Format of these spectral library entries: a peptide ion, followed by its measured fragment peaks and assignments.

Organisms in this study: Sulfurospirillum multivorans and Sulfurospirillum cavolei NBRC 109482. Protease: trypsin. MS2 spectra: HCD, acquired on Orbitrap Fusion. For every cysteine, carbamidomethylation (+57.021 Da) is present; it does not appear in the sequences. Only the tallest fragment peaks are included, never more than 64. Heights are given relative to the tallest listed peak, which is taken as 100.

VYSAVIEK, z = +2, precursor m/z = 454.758
129.066	7	?
129.102	15	y1-H2O
130.086	5	y1-NH3
136.076	100	Y immonium
141.066	4	SA-H2O internal
143.118	2	?
147.113	15	y1
152.034	5	?
159.077	5	SA internal
169.061	19	?
173.129	4	?
175.119	2	?
185.165	2	VI-CO internal
186.088	26	?
213.124	5	?
213.160	3	VI internal
215.139	3	IE-CO internal
217.082	2	?
226.155	3	?
230.150	4	?
231.113	2	?
233.165	5	?
235.144	71	a2
240.134	5	?
243.134	4	IE internal
248.161	24	?
251.103	2	YS internal
251.167	3	?
258.145	47	y2-H2O
261.160	4	?
263.139	11	b2
276.156	21	y2
288.134	3	?
304.129	5	YSA-H2O internal
316.129	2	?
322.140	4	YSA internal
333.156	3	?
343.234	3	?
353.219	2	?
358.716	2	?
363.188	7	?
371.229	10	y3-H2O
387.188	3	?
389.240	24	y3
393.214	5	a4
403.198	3	b4-H2O
421.209	7	b4
446.225	2	?
464.236	19	?
477.235	2	?
488.308	8	y4
500.272	4	?
534.293	2	?
559.310	2	?
559.346	8	y5
577.320	14	?
646.378	63	y6
656.363	2	?
706.379	3	?
724.389	29	?
791.432	6	y7-H2O
809.442	23	y7
835.421	2	?
889.428	2	?
How sure: 99%

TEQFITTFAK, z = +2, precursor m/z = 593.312
129.066	3	?
129.102	10	y1-H2O
130.086	6	y1-NH3
136.076	10	?
140.071	14	?
147.113	15	y1
159.077	4	?
168.066	14	?
170.045	4	?
185.092	16	?
200.139	4	y2-H2O
203.103	100	a2
213.087	5	b2-H2O
215.139	3	IT internal
218.150	18	y2
231.098	56	b2
231.112	7	?
233.165	4	FI-CO internal
240.098	8	EQ-H2O internal
248.124	4	?
248.139	9	QF-CO internal
249.160	9	?
258.108	6	EQ internal
258.124	3	?
261.160	3	FI internal
272.124	10	?
276.134	9	QF internal
332.161	5	TTF-H2O internal
341.146	5	b3-H2O
344.197	4	?
350.171	4	TTF internal
359.156	25	b3
365.219	20	y3
372.192	4	?
387.167	5	?
389.219	4	QFI internal
418.230	4	?
421.209	6	TTFA internal
445.245	7	?
455.229	4	?
466.267	27	y4
469.261	39	y8-H2O^2+
473.240	5	?
478.230	4	a4
506.225	7	b4
531.315	3	?
538.267	6	?
556.277	6	?
567.315	71	y5
573.304	3	?
600.311	3	?
680.399	49	y6
687.405	9	?
731.395	4	?
736.448	3	?
791.410	3	?
798.436	5	?
815.464	5	?
827.468	63	y7
909.481	13	?
914.532	4	?
937.516	7	y8-H2O
938.500	26	y8-NH3
955.526	43	y8
How sure: 99%